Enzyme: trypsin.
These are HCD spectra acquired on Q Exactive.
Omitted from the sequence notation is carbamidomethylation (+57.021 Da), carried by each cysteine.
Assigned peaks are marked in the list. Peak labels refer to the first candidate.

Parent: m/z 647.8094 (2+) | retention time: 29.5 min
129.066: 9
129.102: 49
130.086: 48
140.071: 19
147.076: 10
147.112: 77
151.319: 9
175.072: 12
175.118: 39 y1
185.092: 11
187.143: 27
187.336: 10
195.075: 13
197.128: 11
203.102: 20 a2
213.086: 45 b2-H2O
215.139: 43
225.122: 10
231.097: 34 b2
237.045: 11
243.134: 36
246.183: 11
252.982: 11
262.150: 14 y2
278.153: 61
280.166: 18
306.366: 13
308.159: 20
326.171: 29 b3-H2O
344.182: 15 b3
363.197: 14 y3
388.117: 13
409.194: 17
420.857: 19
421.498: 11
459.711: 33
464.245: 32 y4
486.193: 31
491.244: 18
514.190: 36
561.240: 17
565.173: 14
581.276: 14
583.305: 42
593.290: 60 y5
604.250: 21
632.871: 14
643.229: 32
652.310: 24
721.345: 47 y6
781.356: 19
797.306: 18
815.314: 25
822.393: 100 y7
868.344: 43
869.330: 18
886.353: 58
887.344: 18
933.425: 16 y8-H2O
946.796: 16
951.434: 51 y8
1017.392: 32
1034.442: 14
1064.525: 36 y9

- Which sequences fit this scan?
  ETLETQETTSR (high)
Probably mixed in: SSSDHEATAMMK, 2+, precursor 647.77. Ions: y1 147.112, b2 175.072, y2 278.153, y3 409.194, b5 514.190, y5 581.276, b6 643.229, y6 652.310, y7 781.356, b8 815.314, b9 886.353, b10 1017.392